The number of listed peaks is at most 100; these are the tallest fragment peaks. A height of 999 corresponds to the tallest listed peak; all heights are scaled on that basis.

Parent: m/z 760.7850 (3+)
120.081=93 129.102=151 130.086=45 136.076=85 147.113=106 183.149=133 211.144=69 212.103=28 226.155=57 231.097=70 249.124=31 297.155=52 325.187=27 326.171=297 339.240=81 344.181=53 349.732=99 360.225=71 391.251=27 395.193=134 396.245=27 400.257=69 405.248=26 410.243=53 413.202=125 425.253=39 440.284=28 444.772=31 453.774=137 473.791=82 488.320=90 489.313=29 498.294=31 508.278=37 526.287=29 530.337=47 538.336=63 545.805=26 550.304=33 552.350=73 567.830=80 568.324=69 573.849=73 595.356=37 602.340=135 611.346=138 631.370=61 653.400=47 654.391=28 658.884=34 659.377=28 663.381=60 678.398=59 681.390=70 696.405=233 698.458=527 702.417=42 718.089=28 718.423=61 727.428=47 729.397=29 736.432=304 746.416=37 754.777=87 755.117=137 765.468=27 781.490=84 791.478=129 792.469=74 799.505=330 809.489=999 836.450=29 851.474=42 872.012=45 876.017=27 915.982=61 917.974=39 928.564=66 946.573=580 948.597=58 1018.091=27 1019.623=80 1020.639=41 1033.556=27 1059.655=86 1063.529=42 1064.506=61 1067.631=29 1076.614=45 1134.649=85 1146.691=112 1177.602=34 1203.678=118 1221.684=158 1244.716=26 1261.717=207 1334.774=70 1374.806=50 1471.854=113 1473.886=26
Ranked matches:
* KPGAAIGTIPIDSIFTPIKNVK, confident
Modifications: none; Elemental formula: C106H178N26O29; Mass error: +3.4 ppm; Intensity explained: 82%; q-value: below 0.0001; Source protein: DNA-directed RNA polymerase subunit alpha (rpoA, F0RF18); Position in protein: 160-181; Stretches of unproven order: G3-A5, P17-I18
Peak labels: immonium F at 120.081, y1-H2O at 129.102, y1-NH3 at 130.086, y1 at 147.113, internal-IP-CO at 183.149, internal-IP at 211.144, b2 at 226.155, internal-FT at 249.124, internal-PGAA at 297.155, internal-PID at 326.171, internal-PIK at 339.240, y6++ at 349.732, y3 at 360.225, y7-H2O++ at 391.251, b9-H2O++ at 396.245, y7++ at 400.257, b9++ at 405.248, internal-PGAAI at 410.243, internal-PIDS at 413.202, b5 at 425.253, internal-TPIK at 440.284, b10-H2O++ at 444.772, b10++ at 453.774, y8++ at 473.791, y4 at 488.320, internal-PIDSI at 526.287, y9++ at 530.337, b6 at 538.336, internal-PIKNV at 552.350, b12++ at 567.830, y10++ at 573.849, b7 at 595.356, b13-H2O++ at 602.340, b13++ at 611.346, b14-H2O++ at 658.884, b14-NH3++ at 659.377, b8-H2O at 678.398, b8 at 696.405, y6 at 698.458, y21+++ at 718.089, y21+++ isotope at 718.423, y13-H2O++ at 727.428, y13++ at 736.432, precursor-H2O+++ at 754.777, precursor-H2O+++ isotope at 755.117, y7-H2O at 781.490, b9-H2O at 791.478, b9-NH3 at 792.469, y7 at 799.505, b9 at 809.489, y16++ at 872.012, y8 at 946.573, b20++ at 1018.091, b11 at 1019.623, y9 at 1059.655, b12 at 1134.649, y10 at 1146.691, b13-H2O at 1203.678, b13 at 1221.684, y11 at 1261.717, b14 at 1334.774, y12 at 1374.806, y13 at 1471.854

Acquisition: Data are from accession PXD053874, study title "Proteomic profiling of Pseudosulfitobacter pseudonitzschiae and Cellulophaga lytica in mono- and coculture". The study covers Cellulophaga lytica and Pseudosulfitobacter pseudonitzschiae. The sample: material: cells from agar colonies; medium: RMAR agar (1.2% agar). Cleaved with trypsin. Spectra were recorded on Orbitrap Exploris 480 using HCD fragmentation.